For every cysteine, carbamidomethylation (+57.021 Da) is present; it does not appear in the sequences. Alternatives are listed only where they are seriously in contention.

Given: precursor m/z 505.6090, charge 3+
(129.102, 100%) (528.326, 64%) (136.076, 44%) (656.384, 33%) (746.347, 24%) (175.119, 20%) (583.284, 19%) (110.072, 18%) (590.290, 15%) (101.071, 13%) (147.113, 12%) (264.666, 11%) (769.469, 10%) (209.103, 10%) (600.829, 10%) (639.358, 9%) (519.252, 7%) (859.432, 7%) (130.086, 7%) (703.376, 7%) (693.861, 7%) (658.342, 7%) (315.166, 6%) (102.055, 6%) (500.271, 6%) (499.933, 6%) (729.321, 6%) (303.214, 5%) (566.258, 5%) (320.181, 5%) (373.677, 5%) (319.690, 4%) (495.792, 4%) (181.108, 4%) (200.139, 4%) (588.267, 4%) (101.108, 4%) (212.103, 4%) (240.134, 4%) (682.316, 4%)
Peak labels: 175.119 (y(1)); 303.214 (y(2)); 528.326 (y(4)); 264.666 (y(4)^2); 656.384 (y(5)); 769.469 (y(6)); 600.829 (y(10)^2); 658.342 (y(11)^2); 693.861 (y(12)^2); 200.139 (b(2)); 315.166 (b(3)); 583.284 (b(6)); 746.347 (b(7)); 373.677 (b(7)^2); 859.432 (b(8)); 639.358 (y(5)-NH3); 320.181 (y(5)-NH3^2); 566.258 (b(6)-NH3); 729.321 (b(7)-NH3); 101.108 (a(1)); 499.933 (precursor-NH3^3); 212.103 (int PN); 101.071 (imm(Q)); 136.076 (imm(Y)); 500.271 (precursor-NH3^3+i)
Proposed peptides: {"KAN[Deamidated]GPNYIQPQKR": "99%"}
Formula: C66H107N21O20
Theoretical neutral mass: 1513.8001 Da
Explained intensity: 62%
Bond coverage: 9 of 12
Source protein: Nucleolar protein 8 (NOL8, Q76FK4)
Observed mass: 1513.805 Da

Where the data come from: Organism(s): Homo sapiens. The sample: strain: K562; material: nuclear fraction; extract: total protein; method: nanoLC-MS/MS Q Exactive Plus, data-dependent. Protease: trypsin. Precursors were fragmented using HCD.